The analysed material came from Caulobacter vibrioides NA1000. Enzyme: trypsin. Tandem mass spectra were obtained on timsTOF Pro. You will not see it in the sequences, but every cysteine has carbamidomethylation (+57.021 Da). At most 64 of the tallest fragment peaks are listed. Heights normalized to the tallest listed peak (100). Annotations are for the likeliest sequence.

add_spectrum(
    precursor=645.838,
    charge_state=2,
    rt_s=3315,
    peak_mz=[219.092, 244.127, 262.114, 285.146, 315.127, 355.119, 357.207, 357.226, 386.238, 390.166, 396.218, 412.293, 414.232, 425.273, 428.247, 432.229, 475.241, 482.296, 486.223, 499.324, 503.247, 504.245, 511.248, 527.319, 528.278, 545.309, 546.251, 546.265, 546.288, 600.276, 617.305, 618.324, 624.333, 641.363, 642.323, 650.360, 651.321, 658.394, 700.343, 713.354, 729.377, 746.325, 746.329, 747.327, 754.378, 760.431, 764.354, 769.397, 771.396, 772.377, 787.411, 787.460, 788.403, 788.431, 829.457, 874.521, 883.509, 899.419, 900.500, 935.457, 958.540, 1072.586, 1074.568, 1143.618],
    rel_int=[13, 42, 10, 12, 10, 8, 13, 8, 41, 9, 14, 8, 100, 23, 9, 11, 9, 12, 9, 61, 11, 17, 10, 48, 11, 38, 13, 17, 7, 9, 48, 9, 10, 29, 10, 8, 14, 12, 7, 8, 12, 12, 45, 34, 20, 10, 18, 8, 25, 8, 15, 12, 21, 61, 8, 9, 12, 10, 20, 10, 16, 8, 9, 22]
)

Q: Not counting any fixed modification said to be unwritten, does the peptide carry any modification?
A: None to report.

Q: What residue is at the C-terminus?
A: E, glutamate.

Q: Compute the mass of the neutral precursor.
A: 1289.661 Da, obtained as 2 × (m/z − 1.00728).

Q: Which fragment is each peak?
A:
390.166,y_4+
503.247,y_5+ +L
764.354,y_7+ +NF
244.127,b_3+ +SGV
357.207,b_4+ +L
414.232,b_5+ +G
527.319,b_6+ +I
641.363,b_7+ +N
788.431,b_8+ +F
958.540,b_10+ +LG
1072.586,b_11+ +N
1143.618,b_12+ +A
315.127,y_3-H2O+
486.223,y_5-NH3+
747.327,y_7-NH3+
396.218,b_5-H2O+
624.333,b_7-NH3+
771.396,b_8-NH3+
883.509,b_9-H2O+
386.238,a_5+
499.324,a_6+
760.431,a_8+

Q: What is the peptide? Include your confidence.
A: SGVLGINFLGNAE (99%)

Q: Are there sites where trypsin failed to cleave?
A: No missed sites.

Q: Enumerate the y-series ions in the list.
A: y4, y5 and y7.

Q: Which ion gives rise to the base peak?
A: The ion at m/z 414.232 is b_5+, corresponding to the first 5 residues (SGVLG), charge 1+.

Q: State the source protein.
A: Outer membrane protein assembly factor BamA (bamA, A0A0H3C9L0), residues 190 to 202.